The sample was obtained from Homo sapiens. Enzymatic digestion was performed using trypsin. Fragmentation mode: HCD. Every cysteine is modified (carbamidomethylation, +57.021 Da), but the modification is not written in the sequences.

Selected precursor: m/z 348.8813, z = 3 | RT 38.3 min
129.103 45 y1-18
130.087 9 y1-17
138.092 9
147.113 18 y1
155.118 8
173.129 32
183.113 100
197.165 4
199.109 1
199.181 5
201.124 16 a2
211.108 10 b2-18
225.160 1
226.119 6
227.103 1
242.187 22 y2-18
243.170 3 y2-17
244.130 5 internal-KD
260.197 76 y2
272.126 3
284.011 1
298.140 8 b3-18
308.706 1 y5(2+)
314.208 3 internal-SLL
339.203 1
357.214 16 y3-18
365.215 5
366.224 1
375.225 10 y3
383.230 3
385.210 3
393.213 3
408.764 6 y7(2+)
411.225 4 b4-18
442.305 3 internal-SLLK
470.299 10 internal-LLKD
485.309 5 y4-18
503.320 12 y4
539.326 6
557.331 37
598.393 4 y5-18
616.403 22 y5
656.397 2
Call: EVSLLKDLK
Certainty: very high, 99%
Other possibilities: nothing close
Elemental formula: C47H85N11O15 | Mass error: -0.6 ppm | Share of listed intensity explained: 57% | Backbone bonds with an ion: 6 of 8 | Neutral mass: 1043.622 Da